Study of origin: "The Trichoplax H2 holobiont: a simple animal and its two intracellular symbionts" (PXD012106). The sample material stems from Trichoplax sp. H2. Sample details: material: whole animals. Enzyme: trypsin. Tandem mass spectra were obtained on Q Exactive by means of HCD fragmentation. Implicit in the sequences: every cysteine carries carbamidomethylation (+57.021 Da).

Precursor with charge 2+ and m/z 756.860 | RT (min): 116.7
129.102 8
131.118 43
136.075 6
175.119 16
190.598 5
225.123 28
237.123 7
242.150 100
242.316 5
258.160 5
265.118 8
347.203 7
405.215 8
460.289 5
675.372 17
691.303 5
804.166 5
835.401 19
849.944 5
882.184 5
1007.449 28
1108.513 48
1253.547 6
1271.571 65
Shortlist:
* LQYTGDCGGTLTAR | 0.99
PTMs: only the fixed ones | Elemental formula: C62H101N19O23S | Intensity explained: 82% | Backbone bonds with an ion: 8 of 13 | Precursor neutral mass: 1511.705 Da | Stretches of unproven order: L1-Q2, G5-D6, G8-T10, T12-A13
Peaks accounted for:
136.075,imm. Y
175.119,y1
225.123,b2-NH3
237.123,internal YT-CO
242.150,b2
265.118,internal YT
347.203,y3
405.215,b3
460.289,y4
675.372,y7
691.303,y13-H2O++
835.401,y8
1007.449,y10
1108.513,y11
1253.547,y12-H2O
1271.571,y12